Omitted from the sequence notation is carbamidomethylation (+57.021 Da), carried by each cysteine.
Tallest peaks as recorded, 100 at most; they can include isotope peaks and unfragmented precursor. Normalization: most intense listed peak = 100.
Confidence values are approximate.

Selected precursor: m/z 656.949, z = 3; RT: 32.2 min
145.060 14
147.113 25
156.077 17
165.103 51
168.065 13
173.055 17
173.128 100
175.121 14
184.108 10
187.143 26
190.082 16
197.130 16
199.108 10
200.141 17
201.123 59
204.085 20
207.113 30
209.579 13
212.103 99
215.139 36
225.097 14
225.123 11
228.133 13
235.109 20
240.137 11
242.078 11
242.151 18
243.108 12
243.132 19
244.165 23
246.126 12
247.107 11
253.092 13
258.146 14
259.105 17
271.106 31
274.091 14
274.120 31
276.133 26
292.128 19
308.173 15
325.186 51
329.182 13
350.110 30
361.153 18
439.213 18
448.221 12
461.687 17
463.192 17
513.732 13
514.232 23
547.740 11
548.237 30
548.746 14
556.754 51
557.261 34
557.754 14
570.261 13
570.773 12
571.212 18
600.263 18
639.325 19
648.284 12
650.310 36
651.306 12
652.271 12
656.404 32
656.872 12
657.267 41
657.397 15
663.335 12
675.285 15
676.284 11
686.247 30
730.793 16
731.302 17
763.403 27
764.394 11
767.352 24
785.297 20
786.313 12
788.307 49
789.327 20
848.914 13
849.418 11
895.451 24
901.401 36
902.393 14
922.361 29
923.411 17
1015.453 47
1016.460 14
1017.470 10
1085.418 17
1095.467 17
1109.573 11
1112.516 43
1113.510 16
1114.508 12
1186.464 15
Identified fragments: 271.11 is y2 +HD, 571.21 is y5 +AND, 686.25 is y6 +D, 785.30 is y7 +V, 922.36 is y8 +H, 461.69 is y8^2+, 1085.42 is y9 +Y, 1186.46 is y10 +T, 675.29 is y11^2+ +Y, 145.06 is b2 +GS, 292.13 is b3 +F, 253.09 is y2-H2O, 242.08 is y4-NH3^2+, 730.79 is y12-NH3^2+, 274.12 is b3-H2O, 361.15 is b4-H2O
Best match: GSFSIQYTYHVDANDHD (almost certain)
Mods: none
Intensity explained: 14%
Bond coverage: 10 of 16
Taxon: Homo sapiens
Observed mass: 1967.825 Da
Cleavage: one end was not made by the enzyme
Residues whose order the peaks leave open: G1-S2, S4-Q6, A13-D15, H16-D17

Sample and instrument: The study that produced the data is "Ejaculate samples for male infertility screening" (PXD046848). The sample was taken from Homo sapiens. Enzyme: trypsin. Spectra from Q Exactive HF.